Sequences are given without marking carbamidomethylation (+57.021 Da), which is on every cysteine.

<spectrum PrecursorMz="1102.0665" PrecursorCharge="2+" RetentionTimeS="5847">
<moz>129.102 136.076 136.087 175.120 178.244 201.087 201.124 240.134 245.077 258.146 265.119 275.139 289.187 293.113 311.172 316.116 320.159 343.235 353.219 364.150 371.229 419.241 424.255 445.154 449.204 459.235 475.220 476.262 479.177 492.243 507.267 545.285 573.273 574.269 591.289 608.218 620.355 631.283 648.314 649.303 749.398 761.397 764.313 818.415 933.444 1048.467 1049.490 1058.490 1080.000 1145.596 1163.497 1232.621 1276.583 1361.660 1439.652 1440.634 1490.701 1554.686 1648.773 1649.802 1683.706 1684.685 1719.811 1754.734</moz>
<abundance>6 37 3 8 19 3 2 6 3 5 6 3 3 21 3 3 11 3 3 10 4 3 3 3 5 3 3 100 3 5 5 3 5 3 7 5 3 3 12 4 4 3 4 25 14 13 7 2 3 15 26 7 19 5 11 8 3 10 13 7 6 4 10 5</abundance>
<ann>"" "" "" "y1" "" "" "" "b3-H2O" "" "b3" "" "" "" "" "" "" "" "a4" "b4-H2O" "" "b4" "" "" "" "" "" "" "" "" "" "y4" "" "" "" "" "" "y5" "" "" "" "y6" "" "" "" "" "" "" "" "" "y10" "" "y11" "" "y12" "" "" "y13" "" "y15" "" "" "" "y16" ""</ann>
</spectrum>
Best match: IGSLLAGTEESPGEIEIFQGR (prob. 0.99)
Mods: none
Elemental formula: C96H155N25O34
Calculated mass: 2202.1168 Da
Error: +0.7 ppm
Measured neutral mass: 2202.118 Da
Order not shown by the fragments: I1-S3, G7-T8, P12-I15, F18-G20

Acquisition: Sample: Moorella thermoacetica ATCC 39073. Experimental condition: strain: ATCC 39073. Peptides were generated by digestion with trypsin. Acquired on Orbitrap Fusion Lumos with HCD.